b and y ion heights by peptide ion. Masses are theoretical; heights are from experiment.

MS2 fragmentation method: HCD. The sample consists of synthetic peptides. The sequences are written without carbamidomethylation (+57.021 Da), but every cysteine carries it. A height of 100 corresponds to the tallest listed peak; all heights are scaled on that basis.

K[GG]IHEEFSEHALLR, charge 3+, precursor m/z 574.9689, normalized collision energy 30
1230.611 <6%> [y10];
1114.516 <12%> [b8];
1101.569 <9%> [y9];
985.474 <5%> [b7];
972.526 <6%> [y8];
898.442 <4%> [b6];
825.458 <13%> [y7];
774.894 <2%> [b12++];
751.373 <8%> [b5];
740.881 <9%> [y12++];
738.426 <8%> [y6];
718.352 <4%> [b11++];
684.339 <100%> [y11++];
661.810 <10%> [b10++];
626.291 <17%> [b9++];
622.331 <3%> [b4];
615.809 <16%> [y10++];
609.383 <28%> [y5];
551.288 <7%> [y9++];
486.767 <11%> [y8++];
472.324 <50%> [y4];
449.725 <3%> [b6++];
413.233 <9%> [y7++];
401.287 <18%> [y3];
376.190 <3%> [b5++];
369.716 <3%> [y6++];
356.229 <9%> [b2];
305.195 <39%> [y5++];
288.203 <6%> [y2];
175.119 <11%> [y1]

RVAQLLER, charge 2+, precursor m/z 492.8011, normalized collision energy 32
828.494 <52%> [y7];
810.483 <70%> [b7];
729.425 <43%> [y6];
681.441 <37%> [b6];
658.388 <7%> [y5];
568.357 <41%> [b5];
530.330 <7%> [y4];
455.272 <26%> [b4];
417.246 <4%> [y3];
327.214 <4%> [b3];
304.162 <4%> [y2];
284.682 <4%> [b5++];
256.177 <4%> [b2];
228.140 <2%> [b4++];
175.119 <100%> [y1]

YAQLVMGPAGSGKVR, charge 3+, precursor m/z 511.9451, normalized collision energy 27
1058.578 <5%> [y11];
959.509 <20%> [y10];
828.469 <30%> [y9];
771.447 <16%> [y8];
706.359 <2%> [b6];
685.882 <26%> [y14++];
674.394 <7%> [y7];
650.364 <49%> [y13++];
603.357 <16%> [y6];
586.334 <72%> [y12++];
575.319 <8%> [b5];
529.792 <79%> [y11++];
480.258 <100%> [y10++];
476.250 <12%> [b4];
414.738 <88%> [y9++];
386.227 <30%> [y8++];
363.166 <37%> [b3];
235.108 <29%> [b2];
175.119 <5%> [y1]

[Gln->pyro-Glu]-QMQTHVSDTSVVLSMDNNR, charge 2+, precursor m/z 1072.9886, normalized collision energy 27
1536.732 <35%> [y14];
1437.664 <100%> [y13];
1409.673 <14%> [b13];
1350.632 <14%> [y12];
1296.589 <27%> [b12];
1235.605 <29%> [y11];
1197.521 <18%> [b11];
1134.557 <21%> [y10];
1098.452 <11%> [b10];
1047.525 <13%> [y9];
1011.420 <10%> [b9];
948.457 <34%> [y8];
910.372 <24%> [b8];
887.923 <19%> [y16++];
849.388 <45%> [y7];
837.399 <37%> [y15++];
795.345 <10%> [b7];
736.304 <36%> [y6];
708.313 <70%> [b6];
649.272 <11%> [y5];
609.245 <92%> [b5];
518.232 <14%> [y4];
403.205 <29%> [y3];
371.138 <9%> [b3];
175.119 <16%> [y1]

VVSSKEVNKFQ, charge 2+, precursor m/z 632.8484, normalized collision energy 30
1118.620 <15%> [b10];
1066.553 <64%> [y9];
979.521 <16%> [y8];
971.552 <17%> [b9];
892.489 <21%> [y7];
843.457 <18%> [b8];
764.394 <35%> [y6];
729.414 <21%> [b7];
635.351 <23%> [y5];
630.346 <26%> [b6];
583.314 <42%> [y10++];
559.814 <40%> [b10++];
536.283 <26%> [y4];
533.780 <100%> [y9++];
501.303 <6%> [b5];
490.264 <17%> [y8++];
446.748 <17%> [y7++];
422.240 <19%> [y3];
294.145 <89%> [y2];
286.176 <15%> [b3];
199.144 <82%> [b2];
147.076 <86%> [y1]

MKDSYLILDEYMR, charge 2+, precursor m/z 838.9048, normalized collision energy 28
1417.667 <96%> [y11];
1302.640 <46%> [y10];
1215.608 <36%> [y9];
1079.544 <11%> [b9];
1052.544 <89%> [y8];
964.517 <14%> [b8];
939.460 <100%> [y7];
851.433 <36%> [b7];
826.376 <100%> [y6];
773.385 <46%> [y12++];
738.349 <39%> [b6];
713.292 <39%> [y5];
625.265 <21%> [b5];
598.265 <39%> [y4];
469.223 <18%> [y3];
462.202 <18%> [b4];
375.170 <32%> [b3];
306.159 <7%> [y2];
260.143 <36%> [b2];
175.119 <14%> [y1]

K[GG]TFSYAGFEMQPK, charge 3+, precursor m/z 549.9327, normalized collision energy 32
1016.484 <4%> [b8];
907.434 <20%> [y8];
869.415 <40%> [b7];
836.397 <90%> [y7];
812.394 <14%> [b6];
779.376 <32%> [y6];
741.357 <69%> [b5];
632.307 <99%> [y5];
578.293 <44%> [b4];
503.265 <64%> [y4];
491.261 <8%> [b3];
390.191 <10%> [y6++];
372.224 <9%> [y3];
344.193 <5%> [b2];
244.166 <100%> [y2];
147.113 <19%> [y1]